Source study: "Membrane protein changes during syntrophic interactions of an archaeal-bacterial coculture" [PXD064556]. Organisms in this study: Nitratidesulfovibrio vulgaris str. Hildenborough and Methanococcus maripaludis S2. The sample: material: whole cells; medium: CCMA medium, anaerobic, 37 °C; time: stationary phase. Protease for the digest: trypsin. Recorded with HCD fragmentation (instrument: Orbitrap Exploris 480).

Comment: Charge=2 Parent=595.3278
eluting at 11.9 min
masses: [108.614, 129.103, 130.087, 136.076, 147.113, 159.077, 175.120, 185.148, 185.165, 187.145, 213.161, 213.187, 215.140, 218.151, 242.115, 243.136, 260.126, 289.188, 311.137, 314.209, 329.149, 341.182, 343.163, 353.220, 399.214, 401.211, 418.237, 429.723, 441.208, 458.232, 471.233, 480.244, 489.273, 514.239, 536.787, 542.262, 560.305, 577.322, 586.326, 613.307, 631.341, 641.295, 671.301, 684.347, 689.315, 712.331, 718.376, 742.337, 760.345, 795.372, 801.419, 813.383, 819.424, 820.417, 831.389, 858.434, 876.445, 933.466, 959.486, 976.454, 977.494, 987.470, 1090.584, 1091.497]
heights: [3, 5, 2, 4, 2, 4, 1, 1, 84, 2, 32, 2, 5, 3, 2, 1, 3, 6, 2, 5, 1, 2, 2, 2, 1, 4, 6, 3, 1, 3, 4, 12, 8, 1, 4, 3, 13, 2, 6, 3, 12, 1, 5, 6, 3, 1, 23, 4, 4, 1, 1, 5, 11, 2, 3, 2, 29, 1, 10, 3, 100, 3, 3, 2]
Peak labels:
ion	m/z
y1 +K	147.113
y2 +A	218.151
y3 +A	289.188
y5 +AE	489.273
y6 +A	560.305
y7 +A	631.341
y8 +S	718.376
y9 +T	819.424
y10 +G	876.445
y11 +T	977.494
y12 +I	1090.584
b2 +VI	213.161
b3 +T	314.209
y1-H2O	129.103
y1-NH3	130.087
y9-H2O	801.419
y10-H2O	858.434
y10-H2O 2+	429.723
y11-H2O	959.486
y11-H2O 2+	480.244
y12-H2O 2+	536.787
b4-H2O	353.220
a2	185.165
p-H2O 2+	586.326
internal-TG	159.077
internal-IT-CO	187.145
internal-IT	215.140
internal-TGT-H2O	242.115
internal-TGT	260.126
internal-AAAE	343.163
Rank 1: VITGTSAAAEAAK (near certain, 99%)
Mods: none
Formula: C50H88N14O19
Error: +5.1 ppm
From protein: Pyruvate synthase subunit PorA (porA, Q6LX47)
Location: 6-18
Another precursor seems to contribute: VDYEAVDSHR (2+), giving y1 175.120, y3 399.214, y4 514.239, y5 613.307, y6 684.347, y7 813.383, y8 976.454